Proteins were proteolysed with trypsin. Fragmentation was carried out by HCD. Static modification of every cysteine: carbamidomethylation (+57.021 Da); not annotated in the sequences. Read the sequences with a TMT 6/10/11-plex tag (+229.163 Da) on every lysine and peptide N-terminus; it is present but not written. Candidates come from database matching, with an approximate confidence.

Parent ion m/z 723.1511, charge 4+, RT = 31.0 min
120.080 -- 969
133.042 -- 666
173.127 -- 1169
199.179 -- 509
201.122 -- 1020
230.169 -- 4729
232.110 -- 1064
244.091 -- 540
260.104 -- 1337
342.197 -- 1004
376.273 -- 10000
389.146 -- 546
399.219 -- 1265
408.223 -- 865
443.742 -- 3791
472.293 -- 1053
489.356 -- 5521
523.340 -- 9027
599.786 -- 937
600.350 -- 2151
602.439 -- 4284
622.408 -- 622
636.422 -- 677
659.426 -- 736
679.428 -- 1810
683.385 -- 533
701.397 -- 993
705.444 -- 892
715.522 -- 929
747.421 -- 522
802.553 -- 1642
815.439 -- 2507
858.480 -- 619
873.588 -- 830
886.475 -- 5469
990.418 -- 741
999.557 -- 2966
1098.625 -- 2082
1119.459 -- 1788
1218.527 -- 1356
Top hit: ELQTNALVCVENSTDLASILIK, very strong, 99%
Modifications: only the fixed ones | Formula: C120[13C]8H219N29[15N]2O41S | Monoisotopic mass: 2888.5935 Da | Share of listed intensity explained: 66% | Cleavages seen: 13 of 21 | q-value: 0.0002 | Precursor neutral mass: 2888.575 Da
Ion assignments: 376.273 = y1+; 489.356 = y2+; 886.475 = b6+; 230.169 = intact tag; 602.439 = y3+; 999.557 = b7+; 815.439 = b5+; 600.350 = b3+; 1098.625 = b8+; 802.553 = y5+; 260.104 = VC internal; 173.127 = SI-CO internal; 232.110 = VC-CO internal; 472.293 = b2+; 201.122 = SI internal; 701.397 = b4+; 715.522 = y4+; 873.588 = y6+; 133.042 = Imm-C(cam); 858.480 = a6+; 389.146 = CVE internal; 244.091 = EN internal; 683.385 = b4-H2O+